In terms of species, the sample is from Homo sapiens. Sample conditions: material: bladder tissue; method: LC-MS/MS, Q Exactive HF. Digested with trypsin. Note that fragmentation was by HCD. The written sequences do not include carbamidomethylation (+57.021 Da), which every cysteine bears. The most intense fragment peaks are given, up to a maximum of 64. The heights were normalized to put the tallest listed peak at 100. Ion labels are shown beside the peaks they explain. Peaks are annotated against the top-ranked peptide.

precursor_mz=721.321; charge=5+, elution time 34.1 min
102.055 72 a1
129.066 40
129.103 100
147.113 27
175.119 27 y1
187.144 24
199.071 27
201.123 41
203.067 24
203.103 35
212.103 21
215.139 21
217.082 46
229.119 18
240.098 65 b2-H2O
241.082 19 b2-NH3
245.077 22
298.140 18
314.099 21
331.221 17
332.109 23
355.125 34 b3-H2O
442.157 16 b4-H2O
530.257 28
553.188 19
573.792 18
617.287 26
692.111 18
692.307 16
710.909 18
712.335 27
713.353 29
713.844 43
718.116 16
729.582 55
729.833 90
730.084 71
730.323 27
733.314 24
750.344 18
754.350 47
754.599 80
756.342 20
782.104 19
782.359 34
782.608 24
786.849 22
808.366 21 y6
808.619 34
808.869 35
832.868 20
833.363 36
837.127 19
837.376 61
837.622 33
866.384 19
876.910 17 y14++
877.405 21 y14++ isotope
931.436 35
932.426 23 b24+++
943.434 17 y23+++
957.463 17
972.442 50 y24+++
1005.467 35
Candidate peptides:
  EQDSEVSEDTKSEEKETEENKELTDTCKER (60%)
Precursor neutral mass: 3601.569 Da